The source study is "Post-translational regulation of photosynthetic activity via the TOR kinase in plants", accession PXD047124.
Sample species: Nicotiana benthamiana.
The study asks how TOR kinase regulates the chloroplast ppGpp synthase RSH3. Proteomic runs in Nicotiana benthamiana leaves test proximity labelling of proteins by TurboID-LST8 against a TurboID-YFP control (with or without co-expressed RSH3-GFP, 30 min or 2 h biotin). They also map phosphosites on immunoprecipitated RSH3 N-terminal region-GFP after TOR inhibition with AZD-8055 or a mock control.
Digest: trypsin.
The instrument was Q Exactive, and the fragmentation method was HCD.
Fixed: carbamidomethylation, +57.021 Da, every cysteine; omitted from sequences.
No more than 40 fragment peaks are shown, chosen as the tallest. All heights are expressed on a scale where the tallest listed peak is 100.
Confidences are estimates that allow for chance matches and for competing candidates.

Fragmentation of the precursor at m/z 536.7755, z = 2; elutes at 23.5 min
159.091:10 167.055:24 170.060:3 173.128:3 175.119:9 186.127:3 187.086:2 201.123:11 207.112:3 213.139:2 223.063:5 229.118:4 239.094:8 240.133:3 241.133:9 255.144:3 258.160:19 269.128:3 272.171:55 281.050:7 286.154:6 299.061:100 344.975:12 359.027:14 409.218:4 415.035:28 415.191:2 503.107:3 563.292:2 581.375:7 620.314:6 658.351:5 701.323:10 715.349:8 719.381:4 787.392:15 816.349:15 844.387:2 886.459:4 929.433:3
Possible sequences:
* WVEALSDPR: 99%
Modifications: none
Monoisotopic mass: 1071.5349 Da
Mass error: +1.4 ppm
Backbone bonds with an ion: 5 of 8
Order not fixed by the main ion series: A4-D7
Assigned peaks: 272.171 -> y2, 258.160 -> a2, 787.392 -> y7, 159.091 -> W immonium, 175.119 -> y1, 286.154 -> b2, 658.351 -> y6, 886.459 -> y8, 255.144 -> y2-NH3, 415.191 -> b3